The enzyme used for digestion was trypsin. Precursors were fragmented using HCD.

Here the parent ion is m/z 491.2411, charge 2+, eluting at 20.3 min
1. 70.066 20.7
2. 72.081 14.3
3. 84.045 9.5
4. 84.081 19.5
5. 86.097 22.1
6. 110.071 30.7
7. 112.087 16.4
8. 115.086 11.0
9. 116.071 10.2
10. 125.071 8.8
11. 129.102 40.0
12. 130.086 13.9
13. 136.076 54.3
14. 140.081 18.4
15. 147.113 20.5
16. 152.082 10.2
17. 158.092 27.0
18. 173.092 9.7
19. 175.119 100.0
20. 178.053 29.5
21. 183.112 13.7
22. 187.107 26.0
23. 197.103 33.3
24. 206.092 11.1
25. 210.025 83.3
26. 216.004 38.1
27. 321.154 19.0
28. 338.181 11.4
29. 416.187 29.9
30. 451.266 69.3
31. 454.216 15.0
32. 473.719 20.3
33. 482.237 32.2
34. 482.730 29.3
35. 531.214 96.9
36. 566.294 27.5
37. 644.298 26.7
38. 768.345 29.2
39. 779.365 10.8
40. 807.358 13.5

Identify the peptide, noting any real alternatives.
GRSDDIYR
ID confidence: confident, 99%

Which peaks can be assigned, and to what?
ion	m/z
y1	175.12
y2	338.18
y3	451.27
y4	566.29
y6	768.35
b4	416.19
b5	531.21
b6	644.30
b7	807.36
y1-NH3	158.09
y2-NH3	321.15
y7-NH3++	454.22
b2-NH3	197.10
a7	779.37
precursor-H2O++	482.24
precursor-NH3++	482.73
L/I immonium	86.10
R-NH3 immonium	112.09
Y immonium	136.08

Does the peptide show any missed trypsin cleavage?
The chain stayed uncut after R2, which makes 1.